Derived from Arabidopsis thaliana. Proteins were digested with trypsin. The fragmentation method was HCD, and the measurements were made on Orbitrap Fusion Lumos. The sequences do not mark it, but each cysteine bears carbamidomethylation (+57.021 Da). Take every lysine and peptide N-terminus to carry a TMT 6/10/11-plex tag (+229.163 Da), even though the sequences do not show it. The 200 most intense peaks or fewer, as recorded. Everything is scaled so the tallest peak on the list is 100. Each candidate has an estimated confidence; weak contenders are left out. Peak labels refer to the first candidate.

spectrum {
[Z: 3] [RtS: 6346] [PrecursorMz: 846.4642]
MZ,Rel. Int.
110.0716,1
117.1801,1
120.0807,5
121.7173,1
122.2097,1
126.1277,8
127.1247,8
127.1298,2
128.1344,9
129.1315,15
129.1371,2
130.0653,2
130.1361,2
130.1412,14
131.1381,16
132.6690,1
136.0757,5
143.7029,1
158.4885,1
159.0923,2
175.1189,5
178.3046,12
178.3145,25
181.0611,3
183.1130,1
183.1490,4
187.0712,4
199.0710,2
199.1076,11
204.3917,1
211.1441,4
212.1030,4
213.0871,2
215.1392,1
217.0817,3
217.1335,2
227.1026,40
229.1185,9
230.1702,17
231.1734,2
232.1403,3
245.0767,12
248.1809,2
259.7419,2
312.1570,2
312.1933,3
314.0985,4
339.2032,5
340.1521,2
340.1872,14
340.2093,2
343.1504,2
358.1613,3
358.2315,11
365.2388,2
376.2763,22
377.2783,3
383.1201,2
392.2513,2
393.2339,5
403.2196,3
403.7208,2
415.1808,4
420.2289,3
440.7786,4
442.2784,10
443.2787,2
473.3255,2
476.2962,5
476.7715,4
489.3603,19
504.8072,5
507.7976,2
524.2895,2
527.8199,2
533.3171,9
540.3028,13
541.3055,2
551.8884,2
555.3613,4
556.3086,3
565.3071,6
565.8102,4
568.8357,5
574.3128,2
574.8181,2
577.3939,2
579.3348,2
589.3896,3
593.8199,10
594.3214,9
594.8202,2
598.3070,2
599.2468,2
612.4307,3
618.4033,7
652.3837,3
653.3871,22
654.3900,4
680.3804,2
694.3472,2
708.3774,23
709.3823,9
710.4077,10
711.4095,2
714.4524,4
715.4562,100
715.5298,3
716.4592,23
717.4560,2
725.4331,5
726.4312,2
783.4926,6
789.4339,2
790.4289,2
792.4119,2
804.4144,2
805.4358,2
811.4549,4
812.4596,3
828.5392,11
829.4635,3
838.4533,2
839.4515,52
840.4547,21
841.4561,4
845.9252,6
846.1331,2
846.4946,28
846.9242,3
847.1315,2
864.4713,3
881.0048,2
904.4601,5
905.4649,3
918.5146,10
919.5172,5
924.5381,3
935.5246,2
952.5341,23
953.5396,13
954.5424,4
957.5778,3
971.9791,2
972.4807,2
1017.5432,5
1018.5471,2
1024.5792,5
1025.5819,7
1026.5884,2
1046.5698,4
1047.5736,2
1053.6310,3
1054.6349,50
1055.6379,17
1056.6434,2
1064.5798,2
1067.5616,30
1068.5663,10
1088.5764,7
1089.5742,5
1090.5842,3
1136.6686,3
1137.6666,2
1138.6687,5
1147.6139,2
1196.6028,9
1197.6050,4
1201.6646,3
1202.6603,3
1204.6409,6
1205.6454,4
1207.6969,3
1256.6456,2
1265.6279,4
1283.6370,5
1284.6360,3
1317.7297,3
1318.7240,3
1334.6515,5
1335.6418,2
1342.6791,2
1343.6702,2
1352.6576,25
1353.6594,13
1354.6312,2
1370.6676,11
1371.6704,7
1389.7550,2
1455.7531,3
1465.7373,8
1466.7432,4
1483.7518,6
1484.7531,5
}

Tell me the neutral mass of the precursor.
With 1.00728 as the proton mass, (m/z − 1.00728) × 3 = 2536.371 Da.

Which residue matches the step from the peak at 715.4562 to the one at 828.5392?
Difference 113.0830, in line with leucine or isoleucine (L/I) (residue mass 113.0841).

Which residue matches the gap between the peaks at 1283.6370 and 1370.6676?
Measured gap 87.0306 versus residue mass 87.0320: a match to serine (S).

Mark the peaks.
120.0807  imm F
126.1277  reporter ion
127.1247  reporter ion
127.1298  reporter ion
128.1344  reporter ion
129.1315  reporter ion
129.1371  reporter ion
130.1361  reporter ion
130.1412  reporter ion
131.1381  reporter ion
136.0757  imm Y
183.1490  internal LP-28
187.0712  internal GE
199.0710  internal ES-18
199.1076  internal PE-28
211.1441  internal LP
217.0817  internal ES
227.1026  internal PE
229.1185  internal LD
230.1702  intact tag
231.1734  intact tag isotope
245.0767  internal DE
340.1521  internal ELD-18
340.1872  internal LPE
358.1613  internal ELD
358.2315  y4^2+
365.2388  a1
376.2763  y1
377.2783  y1 isotope
393.2339  b1
415.1808  internal GELD
489.3603  y2
527.8199  y7^2+
540.3028  b2
541.3055  b2 isotope
618.4033  y3
653.3871  b3
654.3900  b3 isotope
710.4077  b4
711.4095  b4 isotope
715.4562  y4
716.4592  y4 isotope
717.4560  y4 2nd isotope
811.4549  a5
812.4596  a5 isotope
828.5392  y5
839.4515  b5
840.4547  b5 isotope
841.4561  b5 2nd isotope
924.5381  a6
952.5341  b6
953.5396  b6 isotope
954.5424  b6 2nd isotope
957.5778  y6
1054.6349  y7
1055.6379  y7 isotope
1056.6434  y7 2nd isotope
1067.5616  b7
1068.5663  b7 isotope
1196.6028  b8
1197.6050  b8 isotope
1265.6279  b9-18
1283.6370  b9
1284.6360  b9 isotope
1342.6791  a10
1352.6576  b10-18
1353.6594  b10-18 isotope
1370.6676  b10
1371.6704  b10 isotope
1455.7531  a11
1465.7373  b11-18
1466.7432  b11-18 isotope
1483.7518  b11
1484.7531  b11 isotope

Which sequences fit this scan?
YFIGELDESSLPEIPELK, probability 0.99

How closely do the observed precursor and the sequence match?
The deviation from the calculated m/z of 846.4645 is -0.4 ppm.

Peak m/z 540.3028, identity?
m/z: 540.3028 | Ion: b2 | Description: the first 2 residues (YF), charge 1+

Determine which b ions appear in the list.
b1, b2, b3, b4, b5, b6, b7, b8, b9, b10 and b11.